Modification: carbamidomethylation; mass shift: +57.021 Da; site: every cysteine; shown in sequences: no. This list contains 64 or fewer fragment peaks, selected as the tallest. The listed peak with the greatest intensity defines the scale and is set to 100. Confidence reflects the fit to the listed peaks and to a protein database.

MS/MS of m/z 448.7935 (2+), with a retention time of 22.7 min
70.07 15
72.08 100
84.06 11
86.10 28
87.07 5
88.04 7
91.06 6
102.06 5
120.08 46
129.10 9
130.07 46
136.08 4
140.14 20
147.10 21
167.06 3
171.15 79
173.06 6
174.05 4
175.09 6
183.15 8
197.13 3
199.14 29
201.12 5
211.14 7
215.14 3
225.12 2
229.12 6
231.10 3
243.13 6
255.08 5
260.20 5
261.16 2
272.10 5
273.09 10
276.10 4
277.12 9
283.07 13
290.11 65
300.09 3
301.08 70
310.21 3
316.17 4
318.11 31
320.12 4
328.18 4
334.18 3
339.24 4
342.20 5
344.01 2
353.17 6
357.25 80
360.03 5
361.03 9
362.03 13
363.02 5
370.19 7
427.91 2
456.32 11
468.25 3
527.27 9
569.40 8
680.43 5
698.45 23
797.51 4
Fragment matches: Imm-P (70.07), Imm-V (72.08), Imm-L/I (86.10), Imm-E (102.06), y1-H2O (129.10), a2 (171.15), int(PL-CO) (183.15), int(VP) (197.13), b2 (199.14), int(VE-CO) (201.12), int(PL) (211.14), int(EI-CO) (215.14), int(EI-H2O) (225.12), int(VE) (229.12), int(EI) (243.13), y2 (260.20), int(IVP) (310.21), b3 (328.18), y3-H2O (339.24), int(VEI) (342.20), y3 (357.25), y4 (456.32), y5 (569.40), y6-H2O (680.43), y6 (698.45), y7 (797.51)
Interpretation: VVEIVPLK (confidence 0.99)
Modifications: none | Precursor error: -2.0 ppm | Backbone bonds with an ion: 6 of 7 | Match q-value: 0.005 | Protein: Mucin-2 (Muc2, Q80Z19) | Protein positions: 3841-3848 | Taxon: Mus musculus | Precursor neutral mass: 895.572 Da

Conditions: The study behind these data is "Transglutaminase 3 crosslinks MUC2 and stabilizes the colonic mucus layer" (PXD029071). The sample analysed here came from Mus musculus. Recorded for this sample: strain: C57BL/6N; material: colonic mucus, MUC2 gel band; genotype: wild type. The peptides result from digestion with trypsin. The measurements were made on Q Exactive HF.